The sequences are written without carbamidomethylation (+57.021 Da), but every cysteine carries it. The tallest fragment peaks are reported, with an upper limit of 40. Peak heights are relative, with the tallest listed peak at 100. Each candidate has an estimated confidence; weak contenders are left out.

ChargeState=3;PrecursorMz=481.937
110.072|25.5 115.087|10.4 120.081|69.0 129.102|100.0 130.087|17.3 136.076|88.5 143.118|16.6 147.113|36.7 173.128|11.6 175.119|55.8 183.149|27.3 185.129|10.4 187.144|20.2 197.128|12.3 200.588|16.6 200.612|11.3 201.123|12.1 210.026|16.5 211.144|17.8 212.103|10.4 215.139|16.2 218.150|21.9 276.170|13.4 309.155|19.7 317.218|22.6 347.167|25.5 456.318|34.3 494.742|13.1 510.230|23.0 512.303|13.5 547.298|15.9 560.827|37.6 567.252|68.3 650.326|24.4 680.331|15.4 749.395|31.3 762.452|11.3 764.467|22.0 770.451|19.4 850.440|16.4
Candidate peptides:
#1 KLTIPPNLGYGDR (high, 99%)
Modified residues: none
Elemental formula: C65H106N18O19
Bond coverage: 6 of 12
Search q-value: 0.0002
From protein: peptidylprolyl isomerase (GEV33_013097, A0A8J6L2Y3)
Residues whose order the peaks leave open: K1-I4, P5-N7, G11-D12
Assigned peaks: y(1) +R 175.119, y(3) +GD 347.167, y(4) +Y 510.230, y(5) +G 567.252, y(6) +L 680.331, y(9)^2 +PPN 494.742, b(4) 456.318, b(7) +PPN 764.467, PPN internal 309.155, Imm-Y 136.076

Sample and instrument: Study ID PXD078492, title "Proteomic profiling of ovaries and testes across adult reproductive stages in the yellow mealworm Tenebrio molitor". The sample derives from Tenebrio molitor. Conditions of this sample: material: ovary; time: 1 days post-eclosion. Cleaved with trypsin. Run on Q Exactive HF, fragmented with HCD.